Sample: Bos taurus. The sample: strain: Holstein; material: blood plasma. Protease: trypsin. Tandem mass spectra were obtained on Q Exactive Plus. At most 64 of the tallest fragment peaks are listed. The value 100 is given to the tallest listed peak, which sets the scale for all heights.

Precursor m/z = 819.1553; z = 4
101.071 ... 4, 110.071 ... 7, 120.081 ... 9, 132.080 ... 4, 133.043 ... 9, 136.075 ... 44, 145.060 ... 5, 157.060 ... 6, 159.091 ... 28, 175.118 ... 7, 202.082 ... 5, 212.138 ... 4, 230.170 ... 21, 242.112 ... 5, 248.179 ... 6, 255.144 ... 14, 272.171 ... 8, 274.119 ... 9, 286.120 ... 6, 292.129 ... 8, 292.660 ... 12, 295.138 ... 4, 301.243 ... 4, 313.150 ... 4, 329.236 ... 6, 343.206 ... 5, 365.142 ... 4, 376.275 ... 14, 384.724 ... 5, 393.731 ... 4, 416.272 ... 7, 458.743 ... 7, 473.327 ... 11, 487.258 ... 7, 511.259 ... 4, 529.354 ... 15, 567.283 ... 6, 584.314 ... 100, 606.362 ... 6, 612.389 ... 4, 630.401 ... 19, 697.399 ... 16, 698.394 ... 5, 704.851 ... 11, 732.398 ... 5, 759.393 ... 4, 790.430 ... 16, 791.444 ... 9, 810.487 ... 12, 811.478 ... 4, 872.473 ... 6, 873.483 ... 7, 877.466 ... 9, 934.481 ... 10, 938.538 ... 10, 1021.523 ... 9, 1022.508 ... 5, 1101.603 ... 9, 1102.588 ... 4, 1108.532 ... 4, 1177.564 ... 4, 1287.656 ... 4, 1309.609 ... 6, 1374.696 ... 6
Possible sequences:
#1 [+229.1629]-VSITC[+57.0215]SGSSSNVGNGYVSWYQLIPGSAPR with an M+1 precursor [90%]
Calculated monoisotopic mass: 3271.6135 Da
Bond coverage: 20 of 28
Precursor neutral mass: 3272.592 Da (M+1 peak)
Order not shown by the fragments: S10-N11, V12-V17, S18-W19, G25-S26
Peak assignments:
  101.071 imm(Q)
  133.043 imm(C(cam))
  136.075 imm(Y)
  145.060 int SG
  159.091 imm(W)
  175.118 y1
  202.082 int SN
  230.170 tag ion
  242.112 int PGS
  255.144 y2-NH3
  272.171 y2
  274.119 int SW
  292.129 int YQ
  292.660 y6(2+)
  301.243 a1
  313.150 int PGSA
  329.236 b1
  343.206 y3
  416.272 b2
  487.258 y5
  529.354 b3
  567.283 y6-NH3
  584.314 y6
  612.389 b4-H2O
  630.401 b4
  697.399 y7
  790.430 b5
  810.487 y8
  877.466 b6
  934.481 b7
  938.538 y9
  1021.523 b8
  1101.603 y10
  1108.532 b9
  1177.564 b10-H2O
  1309.609 b11
  1374.696 y12